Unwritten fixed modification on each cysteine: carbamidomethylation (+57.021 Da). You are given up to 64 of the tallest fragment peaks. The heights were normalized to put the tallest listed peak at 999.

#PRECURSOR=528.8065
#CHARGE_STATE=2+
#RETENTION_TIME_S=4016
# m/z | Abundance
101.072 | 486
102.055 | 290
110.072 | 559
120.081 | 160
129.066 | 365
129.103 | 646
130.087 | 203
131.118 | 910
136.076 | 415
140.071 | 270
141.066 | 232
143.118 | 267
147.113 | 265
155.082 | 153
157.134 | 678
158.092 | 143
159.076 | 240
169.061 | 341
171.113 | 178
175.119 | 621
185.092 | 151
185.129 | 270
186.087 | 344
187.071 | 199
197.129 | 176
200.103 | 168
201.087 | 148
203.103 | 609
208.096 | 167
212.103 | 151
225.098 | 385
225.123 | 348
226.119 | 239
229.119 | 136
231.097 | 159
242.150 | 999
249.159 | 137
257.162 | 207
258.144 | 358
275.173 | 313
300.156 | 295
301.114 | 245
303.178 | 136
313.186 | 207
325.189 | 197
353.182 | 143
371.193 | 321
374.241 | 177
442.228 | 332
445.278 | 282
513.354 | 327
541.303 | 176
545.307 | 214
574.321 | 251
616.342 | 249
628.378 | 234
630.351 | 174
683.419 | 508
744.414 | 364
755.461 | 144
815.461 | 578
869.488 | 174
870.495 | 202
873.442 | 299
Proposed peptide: IQAAVEAVQK
Match confidence: 99%
Elemental formula: C46H81N13O15 | Calculated monoisotopic mass: 1055.5975 Da | Mass error: +0.9 ppm | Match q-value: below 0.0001 | Taxon: Bordetella bronchiseptica | Observed mass: 1055.598 Da | Order taken from the database: I1-Q2, A4-V5
Peak labels: 242.150: b2, 129.103: y1-H2O, 815.461: y8, 101.072: imm(Q), 258.144: y2-NH3, 225.123: b2-NH3, 371.193: int(AAVE), 275.173: y2, 300.156: int(AVE), 102.055: imm(E), 445.278: y4, 147.113: y1, 574.321: y5, 257.162: y2-H2O, 313.186: b3, 130.087: y1-NH3, 374.241: y3

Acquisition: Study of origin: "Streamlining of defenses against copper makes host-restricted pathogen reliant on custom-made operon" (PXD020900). Taxon: Bordetella bronchiseptica. Recorded for this sample: material: cells; medium: Stainer-Scholte medium. The peptides come from proteins digested with trypsin. Instrument | Q Exactive.